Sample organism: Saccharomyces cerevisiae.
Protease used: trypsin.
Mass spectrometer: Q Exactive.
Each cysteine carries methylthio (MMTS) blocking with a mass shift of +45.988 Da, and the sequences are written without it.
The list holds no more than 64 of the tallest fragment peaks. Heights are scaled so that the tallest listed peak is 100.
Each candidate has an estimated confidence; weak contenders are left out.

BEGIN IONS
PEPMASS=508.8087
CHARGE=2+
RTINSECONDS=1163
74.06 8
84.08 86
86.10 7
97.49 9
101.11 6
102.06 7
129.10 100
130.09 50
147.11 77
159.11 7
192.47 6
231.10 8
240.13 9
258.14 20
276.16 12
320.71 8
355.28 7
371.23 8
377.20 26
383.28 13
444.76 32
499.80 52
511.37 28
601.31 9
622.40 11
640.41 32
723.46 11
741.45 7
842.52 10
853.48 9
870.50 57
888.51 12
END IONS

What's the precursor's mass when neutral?
In daltons, 1015.603, from (m/z − 1.00728) × 2.

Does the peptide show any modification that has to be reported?
Negative.

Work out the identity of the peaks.
immonium T (74.06), immonium K-NH3 (84.08), immonium L/I (86.10), immonium K (101.11), immonium E (102.06), y(1)-H2O (129.10), y(1)-NH3 (130.09), y(1) (147.11), int. ET (231.10), y(2)-H2O (258.14), y(2) (276.16), b(5)(2+) (320.71), a(3) (355.28), b(6)(2+) (371.23), y(3) (377.20), b(3) (383.28), precursor-H2O(2+) (499.80), b(4) (511.37), b(5)-H2O (622.40), b(5) (640.41), b(7)-NH3 (853.48), b(7) (870.50)

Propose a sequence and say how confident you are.
RIIKETEK (prob. 0.99)

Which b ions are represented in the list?
b3, b4, b5, b6 and b7.

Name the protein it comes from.
Ubiquitin-conjugating enzyme E2 13 (UBC13, P52490), residues 7 to 14.

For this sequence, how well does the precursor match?
Compared with the calculated m/z (508.8086), the error amounts to +0.2 ppm.